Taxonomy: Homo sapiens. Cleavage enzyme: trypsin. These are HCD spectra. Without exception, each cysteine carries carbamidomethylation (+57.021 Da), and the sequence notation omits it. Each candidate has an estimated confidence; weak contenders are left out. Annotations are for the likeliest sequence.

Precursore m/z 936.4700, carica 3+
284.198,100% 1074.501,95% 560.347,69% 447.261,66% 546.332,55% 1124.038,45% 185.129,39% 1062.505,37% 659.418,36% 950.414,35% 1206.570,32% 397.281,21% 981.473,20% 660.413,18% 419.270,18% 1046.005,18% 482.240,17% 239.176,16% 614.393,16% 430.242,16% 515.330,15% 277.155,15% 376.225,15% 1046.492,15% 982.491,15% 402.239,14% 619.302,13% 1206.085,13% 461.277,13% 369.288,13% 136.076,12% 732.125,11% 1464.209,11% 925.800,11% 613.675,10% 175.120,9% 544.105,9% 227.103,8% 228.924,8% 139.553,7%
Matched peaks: 175.120: y1, 482.240: y4, 619.302: y5, 1062.505: y9, 981.473: y18^2+, 1046.005: y19^2+, 1074.501: y20^2+, 1124.038: y21^2+, 185.129: b2, 284.198: b3, 397.281: b4, 560.347: b5, 659.418: b6, 369.288: a4, 277.155: internal-LY, 376.225: internal-VLY, 447.261: internal-AVLY, 136.076: imm(Y)
Top candidate: IAVLYVGEGQSNSELAILSNEHGSYR picked at isotope +1 (confidence 90%)
PTMs: none
Formula: C122H192N34O42
Theoretical neutral mass: 2805.3933 Da
Share of listed intensity explained: 64%
Backbone bonds with an ion: 11 of 25
From protein: Tuberin (TSC2, P49815)
Neutral mass: 2806.388 Da (M+1 peak)
Stretches of unproven order: I1-A2, G9-I17, L18-E21, G23-Y25